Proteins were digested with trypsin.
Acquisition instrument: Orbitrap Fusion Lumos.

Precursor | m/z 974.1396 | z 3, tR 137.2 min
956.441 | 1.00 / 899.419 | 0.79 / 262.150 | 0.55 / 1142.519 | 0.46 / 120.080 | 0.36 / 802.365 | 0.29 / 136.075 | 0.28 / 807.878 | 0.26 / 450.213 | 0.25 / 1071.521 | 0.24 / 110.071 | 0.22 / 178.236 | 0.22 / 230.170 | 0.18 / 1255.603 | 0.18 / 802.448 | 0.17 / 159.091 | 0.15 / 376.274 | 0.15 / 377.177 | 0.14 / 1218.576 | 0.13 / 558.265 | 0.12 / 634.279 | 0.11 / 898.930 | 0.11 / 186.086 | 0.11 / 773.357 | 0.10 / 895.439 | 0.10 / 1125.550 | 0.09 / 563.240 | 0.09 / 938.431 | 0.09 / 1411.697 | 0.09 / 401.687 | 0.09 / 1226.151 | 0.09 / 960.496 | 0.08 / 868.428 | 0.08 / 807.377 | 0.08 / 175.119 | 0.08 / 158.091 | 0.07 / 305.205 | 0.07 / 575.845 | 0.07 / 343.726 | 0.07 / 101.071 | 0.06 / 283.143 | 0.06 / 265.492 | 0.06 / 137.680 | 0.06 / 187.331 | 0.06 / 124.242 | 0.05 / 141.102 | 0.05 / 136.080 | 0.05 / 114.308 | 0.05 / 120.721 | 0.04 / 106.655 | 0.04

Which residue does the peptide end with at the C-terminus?
Arginine (R).

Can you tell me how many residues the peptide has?
28 amino acid residues.

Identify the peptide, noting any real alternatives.
FSSHVGGTLGQFYQGVLWGPPAAADDSR
Certainty: 99%
Could also be: nothing close

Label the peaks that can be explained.
101.071  imm Q
110.071  imm H
120.080  imm F
136.075  imm Y
158.091  y1-NH3
159.091  imm W
175.119  y1
186.086  int GQ
262.150  y2
377.177  y3
401.687  y8++
450.213  y9++
558.265  b5
563.240  y5
634.279  y6
773.357  b8
802.365  y8
868.428  b9-H2O
899.419  y9
938.431  y10-H2O
956.441  y10
1071.521  b11
1142.519  y11
1218.576  b12
1255.603  y12
1411.697  y14